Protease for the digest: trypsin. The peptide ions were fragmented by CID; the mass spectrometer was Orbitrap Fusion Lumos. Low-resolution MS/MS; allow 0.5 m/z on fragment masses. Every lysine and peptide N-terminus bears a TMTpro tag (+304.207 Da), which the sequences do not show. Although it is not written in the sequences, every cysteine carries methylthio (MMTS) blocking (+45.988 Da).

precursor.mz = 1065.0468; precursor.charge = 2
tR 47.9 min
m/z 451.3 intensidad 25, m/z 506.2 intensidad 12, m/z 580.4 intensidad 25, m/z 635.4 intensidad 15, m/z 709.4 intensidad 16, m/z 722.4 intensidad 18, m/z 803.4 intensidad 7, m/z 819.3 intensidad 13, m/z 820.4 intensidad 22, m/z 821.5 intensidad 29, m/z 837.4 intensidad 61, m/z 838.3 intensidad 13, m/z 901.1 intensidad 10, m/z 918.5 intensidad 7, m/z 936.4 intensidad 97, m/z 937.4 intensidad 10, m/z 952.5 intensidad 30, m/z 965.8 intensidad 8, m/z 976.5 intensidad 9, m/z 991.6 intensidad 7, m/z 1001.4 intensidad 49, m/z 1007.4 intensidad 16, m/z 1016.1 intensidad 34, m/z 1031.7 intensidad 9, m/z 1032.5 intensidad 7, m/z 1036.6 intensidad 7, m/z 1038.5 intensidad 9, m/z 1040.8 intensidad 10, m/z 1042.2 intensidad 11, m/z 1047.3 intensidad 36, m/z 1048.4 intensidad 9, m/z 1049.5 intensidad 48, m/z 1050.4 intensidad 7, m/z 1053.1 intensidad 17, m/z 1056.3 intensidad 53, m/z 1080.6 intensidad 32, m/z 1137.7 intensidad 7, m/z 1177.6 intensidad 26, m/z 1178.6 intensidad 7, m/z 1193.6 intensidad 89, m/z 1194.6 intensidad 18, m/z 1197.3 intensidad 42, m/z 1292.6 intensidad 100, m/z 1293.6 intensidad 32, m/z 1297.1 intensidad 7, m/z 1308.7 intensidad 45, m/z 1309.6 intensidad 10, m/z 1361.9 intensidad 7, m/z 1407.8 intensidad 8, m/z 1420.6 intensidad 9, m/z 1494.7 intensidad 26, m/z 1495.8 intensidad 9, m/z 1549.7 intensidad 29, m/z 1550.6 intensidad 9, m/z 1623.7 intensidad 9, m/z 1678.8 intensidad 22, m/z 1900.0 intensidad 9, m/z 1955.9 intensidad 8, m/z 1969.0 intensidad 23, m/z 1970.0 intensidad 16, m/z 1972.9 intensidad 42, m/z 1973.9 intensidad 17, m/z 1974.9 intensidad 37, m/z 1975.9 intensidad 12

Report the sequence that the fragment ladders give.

The precursor has m/z 1065.0468 and charge 2+, which gives a neutral mass of 2128.079 Da.

y-ion ladder, read starting at the C-terminus, from H2O plus a proton (19.018):
y1 451.3: +432.3 = K(+304.21)
y2 580.4: +129.1 = E
y3 709.4: +129.0 = E
y4 837.4: +128.0 = Q
y5 952.5: +115.1 = D
y6 1080.6: +128.1 = Q
y7 1193.6: +113.0 = L/I
y8 1308.7: +115.1 = D
y9 1407.8: +99.1 = V
y10 1494.7: +86.9 = S
y11 1623.7: +129.0 = E
Subtract the last y ion from the whole peptide (MH+): 505.4 = a gap that fits N + S, after taking off the terminal +304.21 (order open)

Beginning at a proton (1.007), read the b ions from the N-terminus:
b2 506.2: +505.2 = a gap that fits N + S, after taking off the terminal +304.21 (order open)
b3 635.4: +129.2 = E
b4 722.4: +87.0 = S
b5 821.5: +99.1 = V
b6 936.4: +114.9 = D
b7 1049.5: +113.1 = L/I
b8 1177.6: +128.1 = Q
b9 1292.6: +115.0 = D
b10 1420.6: +128.0 = Q
b11 1549.7: +129.1 = E
b12 1678.8: +129.1 = E
Whole peptide (MH+, less water) minus the last b ion: 432.3 = K(+304.21)

These singly charged ions give only part of the sequence: <505.2>ESVDLQDQEEK. Read L as L or I.

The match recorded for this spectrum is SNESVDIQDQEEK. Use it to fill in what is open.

(+304.21)-SN weighs 505.282, for the gap of 505.2.
Calculated mass 2128.078 Da; observed 2128.079 Da.

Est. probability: 99%
Assignments: y1 +K at 451.3; y2 +E at 580.4; y3 +E at 709.4; y4 +Q at 837.4; y5 +D at 952.5; y6 +Q at 1080.6; y7 +I at 1193.6; y8 +D at 1308.7; y9 +V at 1407.8; y10 +S at 1494.7; y11 +E at 1623.7; b2 +SN at 506.2; b3 +E at 635.4; b4 +S at 722.4; b5 +V at 821.5; b6 +D at 936.4; b7 +I at 1049.5; b8 +Q at 1177.6; b9 +D at 1292.6; b10 +Q at 1420.6; b11 +E at 1549.7; b12 +E at 1678.8; y4-NH3 at 820.4; b5-H2O at 803.4; b6-H2O at 918.5; precursor-H2O++ at 1056.3; y4 isotope at 838.3; b6 isotope at 937.4; b7 isotope at 1050.4; b8 isotope at 1178.6; y7 isotope at 1194.6; b9 isotope at 1293.6; y8 isotope at 1309.6; y10 isotope at 1495.8; b11 isotope at 1550.6